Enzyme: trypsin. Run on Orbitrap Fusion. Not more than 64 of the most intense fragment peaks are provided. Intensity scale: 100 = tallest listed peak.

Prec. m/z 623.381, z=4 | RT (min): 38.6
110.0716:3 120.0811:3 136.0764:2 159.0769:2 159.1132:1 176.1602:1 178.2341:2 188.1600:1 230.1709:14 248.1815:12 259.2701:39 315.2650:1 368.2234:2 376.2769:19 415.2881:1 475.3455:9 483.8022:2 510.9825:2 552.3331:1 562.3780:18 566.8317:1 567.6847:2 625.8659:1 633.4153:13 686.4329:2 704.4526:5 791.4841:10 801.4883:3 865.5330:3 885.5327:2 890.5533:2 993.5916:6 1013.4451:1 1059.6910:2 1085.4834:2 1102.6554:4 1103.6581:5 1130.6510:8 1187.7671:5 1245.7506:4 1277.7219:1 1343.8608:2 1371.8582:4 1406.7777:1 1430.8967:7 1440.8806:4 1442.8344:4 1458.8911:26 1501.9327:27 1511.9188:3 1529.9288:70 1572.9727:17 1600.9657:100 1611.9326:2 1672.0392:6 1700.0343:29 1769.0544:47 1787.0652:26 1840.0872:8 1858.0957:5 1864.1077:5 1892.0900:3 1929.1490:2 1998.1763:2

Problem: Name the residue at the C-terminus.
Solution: That is lysine (K).

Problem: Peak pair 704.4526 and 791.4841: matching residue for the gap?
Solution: The gap amounts to 87.0315; the matching residue is serine (S) at residue mass 87.0320.

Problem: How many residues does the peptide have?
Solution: 16 residues long.

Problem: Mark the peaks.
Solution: y1+ +K[+229.1629] at 376.2769 | y2+ +V at 475.3455 | y3+ +S at 562.3780 | y4+ +A at 633.4153 | y5+ +A at 704.4526 | y6+ +S at 791.4841 | y7+ +V at 890.5533 | b4+ at 1187.7671 | b6+ +PS at 1371.8582 | b6++ at 686.4329 | b7+ +S at 1458.8911 | b8+ +A at 1529.9288 | b9+ +A at 1600.9657 | b10+ +V at 1700.0343 | b11+ +S at 1787.0652 | b12+ +A at 1858.0957 | b13+ +A at 1929.1490 | b7-H2O+ at 1440.8806 | b8-H2O+ at 1511.9188 | b11-H2O+ at 1769.0544 | b12-H2O+ at 1840.0872 | b14-H2O+ at 1998.1763 | a6+ at 1343.8608 | a7+ at 1430.8967 | a8+ at 1501.9327 | a9+ at 1572.9727 | a10+ at 1672.0392 | int(SA) at 159.0769 | whole tag at 230.1709

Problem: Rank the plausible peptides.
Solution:
- [+229.1629]-EK[+229.1629]K[+229.1629]NPSSAAVSAASVK[+229.1629]: 0.99

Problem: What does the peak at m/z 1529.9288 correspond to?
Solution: m/z 1529.9288 is identified as b8+, representing the first 8 residues (EKKNPSSA), charge 1+.

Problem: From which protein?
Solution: Uncharacterized protein YuzL (yuzL, C0H3R0), residues 4 to 19.

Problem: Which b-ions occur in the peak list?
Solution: b4, b6, b7, b8, b9, b10, b11, b12 and b13.